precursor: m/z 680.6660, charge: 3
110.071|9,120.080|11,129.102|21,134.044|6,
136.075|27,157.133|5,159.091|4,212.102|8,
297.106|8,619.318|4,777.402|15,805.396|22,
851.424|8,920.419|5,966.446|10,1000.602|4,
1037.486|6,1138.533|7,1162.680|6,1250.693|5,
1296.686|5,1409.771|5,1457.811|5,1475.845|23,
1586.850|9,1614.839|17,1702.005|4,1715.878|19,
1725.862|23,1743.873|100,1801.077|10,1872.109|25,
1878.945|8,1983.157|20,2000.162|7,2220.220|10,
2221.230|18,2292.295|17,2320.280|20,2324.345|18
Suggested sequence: AIDRYWPTADGRLVEYD - near certain
Elemental formula: C92H134N24O29; Calculated monoisotopic mass: 2038.9749 Da; Precursor mass error: +0.6 ppm; Intensity explained: 51%; Cleavages seen: 9 of 16; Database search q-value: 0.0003; Protein's organism: Bos taurus; Precursor neutral mass: 2038.976 Da; Order taken from the database: A1-Y5, G11-V14
Assignments: [(134.044, "y1"), (297.106, "y2"), (851.424, "y7"), (966.446, "y8"), (1037.486, "y9"), (1138.533, "y10"), (619.318, "b5"), (805.396, "b6"), (1614.839, "b14"), (1743.873, "b15"), (1725.862, "b15-H2O"), (157.133, "a2"), (777.402, "a6"), (1715.878, "a15"), (136.075, "immonium Y"), (159.091, "immonium W")]

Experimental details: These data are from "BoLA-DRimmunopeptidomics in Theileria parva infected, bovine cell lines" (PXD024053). The sample derives from Bos taurus. Take into account that no protease digestion was applied to these peptides.